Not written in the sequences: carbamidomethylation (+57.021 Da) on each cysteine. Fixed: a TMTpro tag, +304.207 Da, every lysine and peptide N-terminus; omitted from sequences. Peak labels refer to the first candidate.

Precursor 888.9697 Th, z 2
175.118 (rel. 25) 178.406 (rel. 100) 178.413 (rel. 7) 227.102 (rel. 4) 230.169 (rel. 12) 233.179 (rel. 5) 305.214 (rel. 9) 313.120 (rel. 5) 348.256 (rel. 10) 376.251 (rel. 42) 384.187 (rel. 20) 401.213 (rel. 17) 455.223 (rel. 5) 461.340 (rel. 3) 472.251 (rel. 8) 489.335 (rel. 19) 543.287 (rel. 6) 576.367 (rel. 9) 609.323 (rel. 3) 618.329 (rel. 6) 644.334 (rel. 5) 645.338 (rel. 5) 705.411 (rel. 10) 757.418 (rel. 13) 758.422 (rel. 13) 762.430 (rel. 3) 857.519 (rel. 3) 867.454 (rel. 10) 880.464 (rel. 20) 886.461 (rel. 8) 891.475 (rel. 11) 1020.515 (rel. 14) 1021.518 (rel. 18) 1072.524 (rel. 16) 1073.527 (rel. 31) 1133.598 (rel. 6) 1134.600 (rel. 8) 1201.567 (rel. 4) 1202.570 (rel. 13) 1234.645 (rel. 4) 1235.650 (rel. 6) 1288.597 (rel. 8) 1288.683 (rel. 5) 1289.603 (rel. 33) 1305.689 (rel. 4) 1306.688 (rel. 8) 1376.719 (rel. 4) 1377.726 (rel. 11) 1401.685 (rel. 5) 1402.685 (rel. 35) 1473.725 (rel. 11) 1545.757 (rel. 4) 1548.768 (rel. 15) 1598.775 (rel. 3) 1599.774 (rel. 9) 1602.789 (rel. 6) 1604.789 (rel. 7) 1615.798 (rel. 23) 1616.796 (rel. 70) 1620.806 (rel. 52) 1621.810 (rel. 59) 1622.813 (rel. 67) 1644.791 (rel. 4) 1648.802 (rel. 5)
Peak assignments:
ion	m/z
y1	175.12
whole tag	305.21
a1	348.26
b1	376.25
y3-NH3	384.19
y3	401.21
y4-NH3	455.22
a2	461.34
y4	472.25
b2	489.34
y5	543.29
b3	576.37
y6	644.33
b4	705.41
y7	757.42
b5	762.43
y8	886.46
b6	891.48
b7	1020.52
b7 13C	1021.52
y10	1072.52
b8	1133.60
b8 13C	1134.60
y11	1201.57
b9	1234.65
b9 13C	1235.65
y12	1288.60
b10	1305.69
b11	1376.72
y13	1401.69
Putative peptide: ALSEGEEITAAPER 0.99
Modifications: only the fixed ones; Elemental formula: C69[13C]7H126N18[15N]2O28; Backbone bonds with an ion: 12 of 13; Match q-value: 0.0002; From protein: Cilia- and flagella-associated protein 410 (CFAP410, O43822); Position in protein: 134-147; Organism: Homo sapiens; Measured neutral mass: 1775.925 Da

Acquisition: Species sampled: Homo sapiens. The digest was prepared with trypsin. The fragmentation method was HCD, and the measurements were made on Orbitrap Fusion Lumos.